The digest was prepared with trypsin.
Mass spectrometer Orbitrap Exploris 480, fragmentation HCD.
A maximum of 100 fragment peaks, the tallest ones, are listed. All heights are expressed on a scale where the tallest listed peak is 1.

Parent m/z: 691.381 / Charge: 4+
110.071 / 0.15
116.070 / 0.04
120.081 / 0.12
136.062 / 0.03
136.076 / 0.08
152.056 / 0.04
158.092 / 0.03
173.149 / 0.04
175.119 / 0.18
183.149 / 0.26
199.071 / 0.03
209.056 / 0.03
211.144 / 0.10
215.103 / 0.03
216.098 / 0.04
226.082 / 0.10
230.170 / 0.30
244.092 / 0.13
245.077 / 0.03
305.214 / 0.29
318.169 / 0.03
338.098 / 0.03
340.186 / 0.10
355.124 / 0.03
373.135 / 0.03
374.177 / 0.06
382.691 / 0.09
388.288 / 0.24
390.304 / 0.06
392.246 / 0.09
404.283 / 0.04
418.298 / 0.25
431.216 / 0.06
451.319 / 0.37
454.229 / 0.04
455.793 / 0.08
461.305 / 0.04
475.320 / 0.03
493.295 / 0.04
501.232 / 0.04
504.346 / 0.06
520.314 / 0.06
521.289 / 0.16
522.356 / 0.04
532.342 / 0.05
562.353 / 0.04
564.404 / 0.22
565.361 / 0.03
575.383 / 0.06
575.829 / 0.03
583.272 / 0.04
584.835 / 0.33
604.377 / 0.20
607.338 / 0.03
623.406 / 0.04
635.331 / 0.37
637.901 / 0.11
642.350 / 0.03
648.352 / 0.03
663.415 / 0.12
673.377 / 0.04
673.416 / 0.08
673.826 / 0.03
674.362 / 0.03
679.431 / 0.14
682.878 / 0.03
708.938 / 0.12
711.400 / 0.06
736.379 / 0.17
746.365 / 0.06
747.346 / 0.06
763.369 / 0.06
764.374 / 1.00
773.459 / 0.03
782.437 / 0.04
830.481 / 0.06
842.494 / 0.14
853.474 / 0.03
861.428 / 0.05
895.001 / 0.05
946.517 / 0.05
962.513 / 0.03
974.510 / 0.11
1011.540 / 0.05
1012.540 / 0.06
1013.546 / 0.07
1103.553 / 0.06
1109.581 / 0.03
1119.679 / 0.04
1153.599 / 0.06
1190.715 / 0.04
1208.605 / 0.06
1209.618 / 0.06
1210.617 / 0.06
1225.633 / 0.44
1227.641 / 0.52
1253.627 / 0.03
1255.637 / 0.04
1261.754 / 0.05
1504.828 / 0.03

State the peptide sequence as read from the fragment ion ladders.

In neutral form, the 4+ precursor at m/z 691.381 has a mass of 2761.495 Da.

The y series goes from the C-terminus, and its starting value is water plus a proton (19.018):
y1 451.319: +432.301 = K(+304.21)
y2 564.404: +113.085 = L/I
y3 679.431: +115.027 = D
y4 842.494: +163.063 = Y
What is left from the last y ion to MH+: 1920.01 = a gap that this step does not resolve

b series, N-terminal end first, starting from the mass of a proton (1.007):
b1 392.246: +391.239 = S with the terminal +304.21
b2 521.289: +129.043 = E
b3 635.331: +114.042 = N
b4 764.374: +129.043 = E
b5 861.428: +97.054 = P
b6 974.510: +113.082 = L/I
b7 1103.553: +129.043 = E

Across the two ladders, b 1103.553 to the complement of y 842.494: 817.46 = a gap that this step does not resolve

These steps get as far as (tmtpro)-SENEPLE<gap 817.46>YDLK(tmtpro), leaving the gaps open. L = Leu or Ile.

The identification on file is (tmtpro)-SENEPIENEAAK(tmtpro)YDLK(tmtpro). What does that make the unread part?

Gap 817.46 -> NEAAK(tmtpro) (817.462)
Calculated mass 2761.496 Da; observed 2761.495 Da.

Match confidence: confident
Interpreted peaks: Imm-Y 136.076, intact tag 305.214, internal EPI 340.186, internal ENE-H2O 355.124, internal ENE 373.135, b1 392.246, y1 451.319, internal NEPI 454.229, a2 493.295, b2 521.289, y2 564.404, internal AAK(tmtpro) 575.383, internal PIENE 583.272, a3 607.338, b3 635.331, y5^2 637.901, y6^2 673.416, y3 679.431, y7^2 708.938, internal K(tmtpro)YD 711.400, a4 736.379, b4-H2O 746.365, b4-NH3 747.346, b4 764.374, y8^2 773.459, internal AK(tmtpro)YD 782.437, y9^2 830.481, y4 842.494, b5 861.428, y10^2 895.001, a6 946.517, b6 974.510, b7 1103.553